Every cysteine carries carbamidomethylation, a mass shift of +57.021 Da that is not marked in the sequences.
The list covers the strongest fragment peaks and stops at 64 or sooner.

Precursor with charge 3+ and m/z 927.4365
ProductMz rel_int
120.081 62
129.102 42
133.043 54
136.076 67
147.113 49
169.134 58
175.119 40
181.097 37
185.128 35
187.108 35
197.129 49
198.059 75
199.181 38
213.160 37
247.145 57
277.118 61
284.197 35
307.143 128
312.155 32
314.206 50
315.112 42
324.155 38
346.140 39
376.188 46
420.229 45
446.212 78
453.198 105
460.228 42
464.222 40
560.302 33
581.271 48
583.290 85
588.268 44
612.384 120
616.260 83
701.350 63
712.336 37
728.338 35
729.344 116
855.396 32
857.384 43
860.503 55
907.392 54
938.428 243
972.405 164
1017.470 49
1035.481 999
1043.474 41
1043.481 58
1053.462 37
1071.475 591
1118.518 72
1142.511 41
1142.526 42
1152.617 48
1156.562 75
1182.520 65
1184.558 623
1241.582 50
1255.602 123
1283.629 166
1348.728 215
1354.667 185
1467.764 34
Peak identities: 147.113 [y1], 307.143 [y2], 420.229 [y3], 583.290 [y4], 712.336 [y5], 938.428 [y7], 1035.481 [y8], 1182.520 [y9], 581.271 [b6], 728.338 [b7], 857.384 [b8], 972.405 [b9], 1071.475 [b10], 1184.558 [b11], 1283.629 [b12], 1354.667 [b13], 1467.764 [b14], 129.102 [y1-H2O], 1017.470 [y8-H2O], 1118.518 [y9-CH4SO], 312.155 [b3-H2O], 1053.462 [b10-H2O], 1043.481 [a10], 1156.562 [a11], 185.128 [internal AL], 213.160 [internal VI], 277.118 [internal FE], 284.197 [internal IVA], 324.155 [internal PPE], 453.198 [internal PPEE], 616.260 [internal PPEEY], 729.344 [internal PPEEYL], 120.081 [immonium F], 133.043 [immonium C(cam)], 136.076 [immonium Y]
Proposed sequence: SELGGHFEDVIVALMM(+15.99)PPEEYLCK, very likely
Modifications: oxidation on M16
Theoretical neutral mass: 2779.2907 Da
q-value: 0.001
Measured neutral mass: 2779.288 Da
Order taken from the database: S1-H6, P18-E19

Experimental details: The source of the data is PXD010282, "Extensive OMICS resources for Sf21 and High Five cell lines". Species in the dataset: Spodoptera frugiperda and Trichoplusia ni. Cleavage enzyme: trypsin. Processing: isotope clusters collapsed and converted to charge 1; other peaks left as measured.